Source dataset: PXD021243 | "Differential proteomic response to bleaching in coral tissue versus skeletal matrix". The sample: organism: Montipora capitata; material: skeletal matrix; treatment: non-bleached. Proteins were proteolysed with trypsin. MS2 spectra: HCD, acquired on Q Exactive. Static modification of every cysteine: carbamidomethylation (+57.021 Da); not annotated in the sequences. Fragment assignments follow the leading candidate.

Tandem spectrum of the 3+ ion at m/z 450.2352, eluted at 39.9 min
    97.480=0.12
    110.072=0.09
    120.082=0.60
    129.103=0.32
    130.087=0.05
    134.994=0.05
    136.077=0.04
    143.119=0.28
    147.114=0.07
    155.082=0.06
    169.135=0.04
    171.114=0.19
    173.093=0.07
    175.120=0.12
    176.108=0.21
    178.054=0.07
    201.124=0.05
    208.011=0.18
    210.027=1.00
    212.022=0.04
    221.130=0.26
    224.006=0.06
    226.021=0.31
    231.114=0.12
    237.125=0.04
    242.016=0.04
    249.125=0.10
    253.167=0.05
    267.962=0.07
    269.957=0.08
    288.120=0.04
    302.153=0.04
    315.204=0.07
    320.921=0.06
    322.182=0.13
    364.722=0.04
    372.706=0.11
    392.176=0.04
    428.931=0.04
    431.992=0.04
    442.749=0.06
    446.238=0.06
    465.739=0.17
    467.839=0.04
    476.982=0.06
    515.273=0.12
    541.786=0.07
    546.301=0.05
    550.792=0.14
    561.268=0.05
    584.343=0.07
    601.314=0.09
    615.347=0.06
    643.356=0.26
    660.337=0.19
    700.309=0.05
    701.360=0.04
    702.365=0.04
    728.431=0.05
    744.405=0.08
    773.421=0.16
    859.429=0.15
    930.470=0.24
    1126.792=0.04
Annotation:
* 175.120 = y1 +R
* 546.301 = y4 +ENK
* 643.356 = y5 +P
* 322.182 = y5(2+)
* 744.405 = y6 +T
* 372.706 = y6(2+)
* 859.429 = y7 +D
* 930.470 = y8 +A
* 465.739 = y8(2+)
* 515.273 = y9(2+) +V
* 550.792 = y10(2+) +A
* 601.314 = y11(2+) +T
* 249.125 = b2 +FT
* 541.786 = y10-H2O(2+)
* 231.114 = b2-H2O
* 302.153 = b3-H2O
* 221.130 = a2
* 288.120 = internal-ADT
* 120.082 = imm F
Likeliest peptide: FTAVADTPENKR, probability 99%
Modified residues: none | Formula: C58H93N17O20 | Error: +4.1 ppm | Share of listed intensity explained: 37% | Precursor neutral mass: 1347.684 Da | Residues the ladder does not order: E9-K11